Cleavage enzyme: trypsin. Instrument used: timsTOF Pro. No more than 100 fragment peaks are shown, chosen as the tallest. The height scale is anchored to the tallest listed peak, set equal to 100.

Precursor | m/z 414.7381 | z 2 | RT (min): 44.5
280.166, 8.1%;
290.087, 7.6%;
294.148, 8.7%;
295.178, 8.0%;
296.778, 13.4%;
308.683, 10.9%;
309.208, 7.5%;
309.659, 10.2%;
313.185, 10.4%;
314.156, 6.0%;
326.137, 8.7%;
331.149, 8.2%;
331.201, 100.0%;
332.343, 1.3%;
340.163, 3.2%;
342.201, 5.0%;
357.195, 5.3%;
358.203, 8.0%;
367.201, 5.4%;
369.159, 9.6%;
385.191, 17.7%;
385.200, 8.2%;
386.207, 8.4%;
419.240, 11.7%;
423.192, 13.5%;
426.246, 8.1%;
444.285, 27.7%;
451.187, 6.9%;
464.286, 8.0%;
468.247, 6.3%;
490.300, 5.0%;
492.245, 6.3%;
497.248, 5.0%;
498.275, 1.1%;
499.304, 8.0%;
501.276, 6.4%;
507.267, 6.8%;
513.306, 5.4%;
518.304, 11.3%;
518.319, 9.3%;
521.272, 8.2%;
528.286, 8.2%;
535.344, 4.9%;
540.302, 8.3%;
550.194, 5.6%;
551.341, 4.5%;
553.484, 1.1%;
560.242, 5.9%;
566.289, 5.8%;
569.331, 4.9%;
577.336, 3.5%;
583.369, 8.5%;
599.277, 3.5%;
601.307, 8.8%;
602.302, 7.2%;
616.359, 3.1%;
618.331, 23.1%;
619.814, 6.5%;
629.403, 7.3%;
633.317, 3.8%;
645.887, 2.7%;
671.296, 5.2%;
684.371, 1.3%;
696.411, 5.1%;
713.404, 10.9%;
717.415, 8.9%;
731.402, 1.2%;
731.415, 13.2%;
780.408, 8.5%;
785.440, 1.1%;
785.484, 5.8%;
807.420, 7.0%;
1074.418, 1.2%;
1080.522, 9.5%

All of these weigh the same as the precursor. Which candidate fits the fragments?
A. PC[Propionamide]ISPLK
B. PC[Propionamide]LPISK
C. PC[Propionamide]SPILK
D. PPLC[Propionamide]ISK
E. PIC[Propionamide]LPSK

E

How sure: good, 95%
Peak assignments: {"331.20": "y3", "444.29": "y4", "618.33": "y5", "731.42": "y6", "385.19": "b3", "498.28": "b4", "313.19": "y3-H2O", "601.31": "y5-NH3", "713.40": "y6-H2O", "357.20": "a3"}